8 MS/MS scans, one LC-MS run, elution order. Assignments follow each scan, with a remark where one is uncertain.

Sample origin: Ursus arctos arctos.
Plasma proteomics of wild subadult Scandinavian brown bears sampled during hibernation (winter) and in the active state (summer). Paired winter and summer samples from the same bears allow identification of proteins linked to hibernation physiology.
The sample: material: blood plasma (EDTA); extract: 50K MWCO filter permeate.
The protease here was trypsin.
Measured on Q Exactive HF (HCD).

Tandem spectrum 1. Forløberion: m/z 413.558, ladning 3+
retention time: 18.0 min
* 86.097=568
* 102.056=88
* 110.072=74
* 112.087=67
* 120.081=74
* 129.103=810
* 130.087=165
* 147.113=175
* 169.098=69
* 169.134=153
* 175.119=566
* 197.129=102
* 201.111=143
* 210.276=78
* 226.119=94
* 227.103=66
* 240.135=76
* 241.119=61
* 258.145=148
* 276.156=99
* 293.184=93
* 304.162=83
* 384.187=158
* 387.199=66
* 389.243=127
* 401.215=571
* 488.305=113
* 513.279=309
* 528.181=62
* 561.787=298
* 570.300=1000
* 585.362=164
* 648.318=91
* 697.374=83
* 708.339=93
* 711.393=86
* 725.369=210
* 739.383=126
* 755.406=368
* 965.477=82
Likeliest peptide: unassigned

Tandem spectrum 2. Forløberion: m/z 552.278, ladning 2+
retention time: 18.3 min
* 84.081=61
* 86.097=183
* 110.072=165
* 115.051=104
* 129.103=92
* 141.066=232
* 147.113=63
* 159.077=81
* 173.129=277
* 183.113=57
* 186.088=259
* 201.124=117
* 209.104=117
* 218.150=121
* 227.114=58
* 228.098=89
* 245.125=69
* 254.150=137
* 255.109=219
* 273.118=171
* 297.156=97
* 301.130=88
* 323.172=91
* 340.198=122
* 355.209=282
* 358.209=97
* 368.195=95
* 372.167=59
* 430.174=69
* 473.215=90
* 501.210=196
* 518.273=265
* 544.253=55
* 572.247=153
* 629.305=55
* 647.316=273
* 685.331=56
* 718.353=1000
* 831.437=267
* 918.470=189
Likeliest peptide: GGASLAEYHAK
Match confidence: almost certain
Interpreted peaks:
84.081,immonium K-NH3
86.097,immonium L/I
110.072,immonium H
115.051,b2
129.103,y1-H2O
141.066,internal-AS-H2O
147.113,y1
159.077,internal-AS
186.088,b3
201.124,y2-NH3
209.104,internal-HA
218.150,y2
245.125,a4
255.109,b4-H2O
273.118,b4
301.130,internal-YH
355.209,y3
368.195,b5-H2O
372.167,internal-YHA
430.174,internal-EYH
501.210,internal-AEYH
518.273,y4
629.305,y5-H2O
647.316,y5
718.353,y6
831.437,y7
918.470,y8

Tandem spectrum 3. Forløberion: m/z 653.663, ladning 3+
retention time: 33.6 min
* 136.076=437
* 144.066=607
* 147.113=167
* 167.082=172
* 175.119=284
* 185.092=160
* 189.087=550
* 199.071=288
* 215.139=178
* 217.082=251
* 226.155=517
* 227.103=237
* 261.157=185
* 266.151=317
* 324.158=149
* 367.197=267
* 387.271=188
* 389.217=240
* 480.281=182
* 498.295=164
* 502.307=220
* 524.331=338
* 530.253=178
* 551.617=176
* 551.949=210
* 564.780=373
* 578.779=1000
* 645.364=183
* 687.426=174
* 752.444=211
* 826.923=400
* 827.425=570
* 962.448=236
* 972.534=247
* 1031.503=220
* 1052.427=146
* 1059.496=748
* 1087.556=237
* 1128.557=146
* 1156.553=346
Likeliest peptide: SAPSVTLFPPS[Formyl]SEELGANK
Match confidence: less likely
Alternatives: SAPSVTLFPPSS[Formyl]EELGANK [less likely]
Interpreted peaks (first sequence):
147.113,y1
261.157,y2
389.217,y4
498.295,internal-PSVTL
502.307,y5
530.253,y10^2+
578.779,y11^2+
645.364,internal-PSVTLF
962.448,y9
1059.496,y10
1156.553,y11

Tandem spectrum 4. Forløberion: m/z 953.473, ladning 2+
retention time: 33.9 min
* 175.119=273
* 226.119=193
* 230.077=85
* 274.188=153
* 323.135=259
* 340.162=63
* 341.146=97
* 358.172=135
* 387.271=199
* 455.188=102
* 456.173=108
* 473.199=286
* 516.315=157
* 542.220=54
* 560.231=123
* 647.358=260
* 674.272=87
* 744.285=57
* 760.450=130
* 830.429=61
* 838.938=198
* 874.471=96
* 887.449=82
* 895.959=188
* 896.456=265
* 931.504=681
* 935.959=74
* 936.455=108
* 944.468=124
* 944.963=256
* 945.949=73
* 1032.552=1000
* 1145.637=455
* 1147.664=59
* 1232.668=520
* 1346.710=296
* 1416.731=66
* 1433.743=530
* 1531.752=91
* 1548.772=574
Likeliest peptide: N[Deamidated]NKDSNSLTGNIMEIVR
Match confidence: about even
Alternatives: NN[Deamidated]KDSNSLTGNIMEIVR [about even]
Interpreted peaks (first sequence):
175.119,y1
230.077,b2
274.188,y2
340.162,b3-H2O
341.146,b3-NH3
358.172,b3
387.271,y3
455.188,b4-H2O
456.173,b4-NH3
473.199,b4
516.315,y4
542.220,b5-H2O
560.231,b5
647.358,y5
674.272,b6
744.285,b7-NH3
830.429,y15-NH3^2+
838.938,y15^2+
887.449,y16-NH3^2+
895.959,y16^2+
896.456,y16^2+ 13C
931.504,y8
944.468,precursor-H2O^2+
944.963,precursor-NH3^2+
1032.552,y9
1145.637,y10
1232.668,y11
1346.710,y12
1433.743,y13
1531.752,y14-NH3
1548.772,y14

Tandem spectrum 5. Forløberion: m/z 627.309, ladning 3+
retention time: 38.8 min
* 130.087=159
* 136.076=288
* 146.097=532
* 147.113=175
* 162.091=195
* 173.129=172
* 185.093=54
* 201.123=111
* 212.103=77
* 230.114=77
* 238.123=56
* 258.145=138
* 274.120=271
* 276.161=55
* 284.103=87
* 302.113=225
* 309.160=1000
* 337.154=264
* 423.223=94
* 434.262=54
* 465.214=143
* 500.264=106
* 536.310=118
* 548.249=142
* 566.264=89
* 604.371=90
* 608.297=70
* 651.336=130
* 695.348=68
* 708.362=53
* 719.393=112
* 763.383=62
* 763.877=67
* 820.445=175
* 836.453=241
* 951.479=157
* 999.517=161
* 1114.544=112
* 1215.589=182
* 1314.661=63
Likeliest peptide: [Delta:H(2)C(2)]-YFQTVTDYGKDLFEK
Match confidence: highly likely
Interpreted peaks:
130.087,y1-NH3
136.076,immonium Y
147.113,y1
162.091,a1
173.129,internal-TV-CO
201.123,internal-TV
212.103,internal-QT-H2O
230.114,internal-QT
258.145,y2-H2O
276.161,y2
309.160,a2
337.154,b2
423.223,y3
465.214,b3
500.264,y8^2+
536.310,y4
548.249,b4-H2O
566.264,b4
608.297,y10^2+
651.336,y5
708.362,y12^2+
763.383,y13-H2O^2+
763.877,y13-NH3^2+
836.453,y7
999.517,y8
1114.544,y9
1215.589,y10
1314.661,y11

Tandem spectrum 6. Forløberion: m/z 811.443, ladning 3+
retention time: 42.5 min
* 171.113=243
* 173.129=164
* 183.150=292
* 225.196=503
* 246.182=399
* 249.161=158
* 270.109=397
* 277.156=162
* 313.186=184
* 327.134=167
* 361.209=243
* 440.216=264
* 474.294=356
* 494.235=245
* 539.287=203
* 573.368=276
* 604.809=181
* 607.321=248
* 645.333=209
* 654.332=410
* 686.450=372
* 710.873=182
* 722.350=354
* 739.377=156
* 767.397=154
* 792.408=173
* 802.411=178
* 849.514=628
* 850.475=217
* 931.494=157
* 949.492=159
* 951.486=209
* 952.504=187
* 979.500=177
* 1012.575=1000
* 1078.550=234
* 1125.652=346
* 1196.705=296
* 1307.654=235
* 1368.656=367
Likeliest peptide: no peptide assigned

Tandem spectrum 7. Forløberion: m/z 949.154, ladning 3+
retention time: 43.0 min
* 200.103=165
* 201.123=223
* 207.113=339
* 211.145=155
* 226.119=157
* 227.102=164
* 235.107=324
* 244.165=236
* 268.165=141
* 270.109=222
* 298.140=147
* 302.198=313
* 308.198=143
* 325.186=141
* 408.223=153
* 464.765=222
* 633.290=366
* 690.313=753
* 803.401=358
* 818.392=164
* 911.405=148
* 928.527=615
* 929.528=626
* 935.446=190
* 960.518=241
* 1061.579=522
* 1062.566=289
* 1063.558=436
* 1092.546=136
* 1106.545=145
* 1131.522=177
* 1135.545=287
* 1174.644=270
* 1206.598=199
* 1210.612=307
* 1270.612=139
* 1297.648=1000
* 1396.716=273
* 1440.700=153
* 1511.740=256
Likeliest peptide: SFAQAQSHIFVETSHITNALTWLSR as its M+1 isotope
Match confidence: about even
Interpreted peaks:
207.113,a2
235.107,b2
633.290,b6
960.518,y8
1061.579,y9
1174.644,y10

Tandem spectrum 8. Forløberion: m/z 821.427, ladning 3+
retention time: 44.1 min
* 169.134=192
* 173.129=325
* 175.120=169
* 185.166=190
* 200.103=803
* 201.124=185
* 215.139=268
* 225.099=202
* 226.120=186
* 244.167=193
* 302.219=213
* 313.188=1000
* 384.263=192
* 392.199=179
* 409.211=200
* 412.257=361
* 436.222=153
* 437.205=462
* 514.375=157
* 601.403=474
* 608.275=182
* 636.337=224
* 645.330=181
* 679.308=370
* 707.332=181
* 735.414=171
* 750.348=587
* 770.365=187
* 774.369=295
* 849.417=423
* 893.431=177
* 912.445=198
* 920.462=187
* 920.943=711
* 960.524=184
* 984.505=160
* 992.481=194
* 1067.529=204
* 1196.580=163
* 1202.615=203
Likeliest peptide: AQLVPLPPSTYVEFAVAATDCAAK
Match confidence: almost certain
Interpreted peaks:
200.103,b2
201.124,y2-NH3
313.188,b3
384.263,a4
392.199,y4
412.257,b4
608.275,y6
645.330,internal-PPSTYV
679.308,y7
750.348,y8
849.417,y9
912.445,y18-NH3^2+
920.462,y10
920.943,y18^2+
1067.529,y11
1196.580,y12